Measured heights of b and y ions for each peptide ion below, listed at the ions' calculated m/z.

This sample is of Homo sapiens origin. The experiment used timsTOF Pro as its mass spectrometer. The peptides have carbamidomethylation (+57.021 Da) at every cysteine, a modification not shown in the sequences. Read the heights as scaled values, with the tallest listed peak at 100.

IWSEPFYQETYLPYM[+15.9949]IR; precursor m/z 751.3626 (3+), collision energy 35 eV
300.171 ; intensité 100.0 [b2]
348.181 ; intensité 9.6 [y5++]
404.723 ; intensité 97.1 [y6++]
598.302 ; intensité 75.0 [y4]
695.354 ; intensité 61.5 [y5]
760.366 ; intensité 61.5 [b6]
808.439 ; intensité 54.8 [y6]
971.502 ; intensité 18.3 [y7]
1051.488 ; intensité 54.8 [b8]
1072.550 ; intensité 41.4 [y8]

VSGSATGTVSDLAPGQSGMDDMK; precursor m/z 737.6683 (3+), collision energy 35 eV
393.180 ; intensité 100.0 [y3]
402.198 ; intensité 60.6 [b5]
456.184 ; intensité 60.6 [y8++]
503.246 ; intensité 97.7 [b6]
508.207 ; intensité 54.3 [y4]
533.221 ; intensité 85.1 [y10++]
639.248 ; intensité 37.8 [y5]
661.315 ; intensité 37.8 [b8]
696.269 ; intensité 43.3 [y6]
760.384 ; intensité 62.2 [b9]
783.301 ; intensité 54.3 [y7]
911.360 ; intensité 22.8 [y8]
962.443 ; intensité 41.7 [b11]
968.381 ; intensité 10.2 [y9]
1065.434 ; intensité 7.9 [y10]
1075.527 ; intensité 65.3 [b12]
1136.471 ; intensité 65.3 [y11]

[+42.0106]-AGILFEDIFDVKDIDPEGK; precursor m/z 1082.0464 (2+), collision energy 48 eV
204.134 ; intensité 9.7 [y2]
284.160 ; intensité 37.2 [b3]
333.177 ; intensité 12.3 [y3]
397.245 ; intensité 73.3 [b4]
430.230 ; intensité 100.0 [y4]
544.313 ; intensité 20.8 [b5]
545.257 ; intensité 17.5 [y5]
658.341 ; intensité 11.0 [y6]
673.356 ; intensité 33.9 [b6]
773.368 ; intensité 22.9 [y7]
788.383 ; intensité 12.9 [b7]
901.463 ; intensité 17.9 [y8]
901.467 ; intensité 27.7 [b8]
1000.531 ; intensité 11.1 [y9]
1048.535 ; intensité 4.6 [b9]
1115.558 ; intensité 3.7 [y10]
1262.626 ; intensité 7.5 [y11]
1262.630 ; intensité 13.6 [b11]
1375.710 ; intensité 0.9 [y12]
1490.737 ; intensité 3.6 [y13]
1618.836 ; intensité 3.9 [b14]
1619.780 ; intensité 4.0 [y14]

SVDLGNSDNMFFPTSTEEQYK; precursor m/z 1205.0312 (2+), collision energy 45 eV
438.235 ; intensité 54.0 [y3]
472.240 ; intensité 43.3 [b5]
567.277 ; intensité 28.7 [y4]
696.320 ; intensité 26.0 [y5]
788.342 ; intensité 54.0 [b8]
884.400 ; intensité 27.3 [y7]
1082.500 ; intensité 100.0 [y9]
1180.494 ; intensité 24.0 [b11]

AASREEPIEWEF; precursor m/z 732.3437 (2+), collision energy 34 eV
295.129 ; intensité 35.0 [y2]
481.208 ; intensité 31.7 [y3]
515.257 ; intensité 24.8 [b5]
610.251 ; intensité 25.1 [y4]
644.300 ; intensité 44.2 [b6]
723.335 ; intensité 25.1 [y5]
741.353 ; intensité 24.8 [b7]
820.388 ; intensité 17.2 [y6]
854.437 ; intensité 38.9 [b8]
983.479 ; intensité 100.0 [b9]
1169.559 ; intensité 33.7 [b10]
1321.606 ; intensité 21.4 [y10]

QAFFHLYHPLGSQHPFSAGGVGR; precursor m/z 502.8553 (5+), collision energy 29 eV
445.252 ; intensité 60.4 [y5]
516.289 ; intensité 57.6 [y6]
603.321 ; intensité 84.0 [y7]
750.389 ; intensité 45.3 [y8]
847.442 ; intensité 100.0 [y9]
907.446 ; intensité 47.2 [b7]

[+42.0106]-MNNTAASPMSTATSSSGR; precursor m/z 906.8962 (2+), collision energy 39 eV
406.204 ; intensité 82.5 [y4]
503.192 ; intensité 55.3 [b4]
574.229 ; intensité 100.0 [b5]
665.321 ; intensité 75.7 [y7]
732.298 ; intensité 73.8 [b7]
960.391 ; intensité 87.4 [b9]
1081.494 ; intensité 32.0 [y11]
1168.526 ; intensité 57.3 [y12]

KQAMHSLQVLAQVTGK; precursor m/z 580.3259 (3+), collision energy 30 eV
305.182 ; intensité 45.1 [y3]
342.168 ; intensité 39.9 [b6++]
398.710 ; intensité 30.4 [b7++]
404.250 ; intensité 34.3 [y4]
408.253 ; intensité 29.7 [y8++]
459.238 ; intensité 38.8 [b4]
462.740 ; intensité 50.0 [b8++]
512.274 ; intensité 34.3 [b9++]
528.824 ; intensité 23.8 [y10++]
532.309 ; intensité 33.6 [y5]
568.816 ; intensité 34.6 [b10++]
596.297 ; intensité 22.0 [b5]
603.346 ; intensité 100.0 [y6]
604.334 ; intensité 43.7 [b11++]
640.870 ; intensité 24.5 [y12++]
668.364 ; intensité 47.6 [b12++]
683.329 ; intensité 22.4 [b6]
706.390 ; intensité 3.1 [y13++]
716.430 ; intensité 56.0 [y7]
741.909 ; intensité 30.4 [y14++]
768.422 ; intensité 16.8 [b14++]
796.413 ; intensité 18.2 [b7]
796.932 ; intensité 28.3 [b15++]
815.499 ; intensité 15.0 [y8]
924.472 ; intensité 35.0 [b8]
943.557 ; intensité 9.8 [y9]
1023.540 ; intensité 8.0 [b9]
1056.641 ; intensité 28.7 [y10]
1136.625 ; intensité 17.5 [b10]